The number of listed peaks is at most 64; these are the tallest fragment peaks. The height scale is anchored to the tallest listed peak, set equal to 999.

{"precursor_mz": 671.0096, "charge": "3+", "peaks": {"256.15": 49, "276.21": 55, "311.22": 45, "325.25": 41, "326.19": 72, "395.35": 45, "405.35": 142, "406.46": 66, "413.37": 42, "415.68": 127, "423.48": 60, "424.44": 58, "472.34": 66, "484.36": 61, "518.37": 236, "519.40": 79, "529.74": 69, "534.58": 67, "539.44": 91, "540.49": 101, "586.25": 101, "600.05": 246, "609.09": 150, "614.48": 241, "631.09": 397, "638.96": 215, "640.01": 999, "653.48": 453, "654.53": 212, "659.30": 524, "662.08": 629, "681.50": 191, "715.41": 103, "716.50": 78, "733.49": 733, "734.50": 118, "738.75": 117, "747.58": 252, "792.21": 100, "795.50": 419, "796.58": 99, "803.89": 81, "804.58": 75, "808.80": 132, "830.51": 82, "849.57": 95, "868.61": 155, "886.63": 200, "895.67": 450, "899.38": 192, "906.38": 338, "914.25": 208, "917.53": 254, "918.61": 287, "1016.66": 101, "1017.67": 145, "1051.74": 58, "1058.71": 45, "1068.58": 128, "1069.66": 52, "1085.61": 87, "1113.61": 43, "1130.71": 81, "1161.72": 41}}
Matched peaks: y2 276.21 | y3 405.35 | b8^2 472.34 | y4 518.37 | b9^2 529.74 | b11-H2O^2 600.05 | b11^2 609.09 | y11-H2O^2 631.09 | y11^2 640.01 | y5 681.50 | b6-H2O 715.41 | b6 733.49 | b6 isotope 734.50 | b13^2 747.58 | y6 795.50 | y6 isotope 796.58 | b14^2 803.89 | b7 830.51 | y7-NH3 849.57 | b15^2 868.61 | b9 1058.71 | y9 1068.58 | y9 isotope 1069.66
Leading candidate: NKFETLPIDSANYIETR
Probability correct: 0.99
Other candidates: n/a
PTMs: none | Formula: C89H139N23O30 | Calculated mass: 2010.0058 Da | Precursor error: +0.6 ppm | Explained intensity: 44% | Bonds covered: 9 of 16 | Measured neutral mass: 2010.007 Da | Order not shown by the fragments: N1-L6, S10-A11, T16-R17

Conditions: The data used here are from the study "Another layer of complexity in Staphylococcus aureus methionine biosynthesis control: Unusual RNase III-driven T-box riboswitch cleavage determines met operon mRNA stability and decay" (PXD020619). The sample derives from Staphylococcus aureus subsp. aureus str. Newman. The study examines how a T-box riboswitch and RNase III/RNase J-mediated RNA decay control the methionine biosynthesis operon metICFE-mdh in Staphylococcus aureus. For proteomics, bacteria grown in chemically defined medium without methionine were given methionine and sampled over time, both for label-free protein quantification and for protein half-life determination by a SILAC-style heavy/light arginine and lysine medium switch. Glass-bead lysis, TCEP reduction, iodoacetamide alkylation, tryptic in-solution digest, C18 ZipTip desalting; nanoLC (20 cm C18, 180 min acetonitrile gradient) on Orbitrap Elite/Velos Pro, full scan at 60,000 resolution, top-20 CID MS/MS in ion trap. Recorded for this sample: strain: Newman; material: cells; medium: chemically defined medium without methionine; treatment: methionine addition after methionine deprivation; dose: 10 mM methionine. The digestion used trypsin. The fragment scans are low resolution (about ±0.5 m/z).